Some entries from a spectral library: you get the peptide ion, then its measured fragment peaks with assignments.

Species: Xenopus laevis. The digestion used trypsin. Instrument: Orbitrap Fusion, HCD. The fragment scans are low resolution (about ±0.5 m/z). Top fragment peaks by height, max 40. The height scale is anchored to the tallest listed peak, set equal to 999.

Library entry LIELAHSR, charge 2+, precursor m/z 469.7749
m=129.0;h=131
m=130.2;h=71
m=136.1;h=57
m=147.2;h=51
m=175.1;h=193 y1
m=199.1;h=867 a2
m=200.2;h=192
m=209.1;h=76 b2-H2O
m=215.1;h=83
m=227.1;h=281 b2
m=243.0;h=138
m=262.2;h=110 y2
m=347.6;h=122
m=348.2;h=73
m=356.2;h=139 b3
m=357.2;h=85
m=382.2;h=54 y3-NH3
m=399.1;h=176 y3
m=400.2;h=64 y3 isotope
m=413.4;h=120 y7(2+)
m=453.2;h=75 y4-NH3
m=500.3;h=26
m=539.2;h=23
m=566.2;h=66 y5-NH3
m=572.3;h=22
m=583.3;h=343 y5
m=584.3;h=177 y5 isotope
m=610.8;h=22
m=677.2;h=33
m=678.1;h=27
m=694.2;h=79
m=695.2;h=128 y6-NH3
m=696.2;h=36 y6-NH3 isotope
m=712.2;h=999 y6
m=713.2;h=602 y6 isotope
m=714.1;h=65
m=730.3;h=19
m=759.6;h=20
m=825.4;h=104 y7
m=826.3;h=103
Reliability: 99%

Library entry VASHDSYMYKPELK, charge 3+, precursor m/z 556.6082
m=129.0;h=999 y1-H2O
m=130.1;h=258
m=136.0;h=508 Imm-Y
m=143.1;h=434 a2
m=147.0;h=377 y1
m=171.1;h=199 b2
m=201.1;h=196
m=225.1;h=196
m=227.1;h=230
m=260.1;h=329 y2
m=275.1;h=164
m=321.8;h=134
m=340.3;h=293
m=355.0;h=204
m=362.5;h=146
m=454.6;h=130 y7(2+)
m=467.4;h=145
m=470.6;h=184
m=486.1;h=460 y4
m=487.0;h=334
m=499.6;h=172
m=500.3;h=171
m=512.5;h=170
m=523.5;h=185 y13(3+)
m=601.2;h=149
m=614.3;h=205 y5
m=635.2;h=136
m=649.6;h=140
m=684.8;h=151
m=694.2;h=149
m=706.0;h=262 y11(2+)
m=731.9;h=193
m=749.1;h=254 y12(2+)
m=760.1;h=172 b7
m=767.8;h=175
m=777.3;h=222 y6
m=820.1;h=137
m=884.4;h=215
m=891.2;h=140 b8
m=908.2;h=262
Reliability: 99%

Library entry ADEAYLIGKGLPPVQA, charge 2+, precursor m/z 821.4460
m=129.1;h=240
m=130.1;h=95
m=136.1;h=227 Imm-Y
m=175.1;h=87
m=187.1;h=149 b2
m=200.2;h=159
m=201.1;h=278 y2-NH3
m=218.2;h=129 y2
m=226.2;h=104
m=244.1;h=91
m=294.2;h=103
m=316.1;h=113 b3
m=387.1;h=85 b4
m=422.3;h=202
m=511.2;h=999 y5
m=512.3;h=344 y5 isotope
m=550.3;h=109 b5
m=582.3;h=103
m=591.4;h=96
m=607.1;h=116
m=611.4;h=86
m=644.0;h=133
m=663.3;h=247 b6
m=664.3;h=100 b6 isotope
m=708.1;h=94
m=737.4;h=89
m=776.4;h=102 b7
m=789.5;h=104
m=806.6;h=88
m=809.5;h=103 y8
m=866.6;h=219 y9
m=1000.5;h=86 b10-H2O
m=1018.5;h=136 b10
m=1019.5;h=119
m=1083.8;h=105
m=1092.7;h=154 y11
m=1103.6;h=132
m=1115.8;h=120
m=1131.6;h=276 b11
m=1132.6;h=192 b11 isotope
Reliability: 99%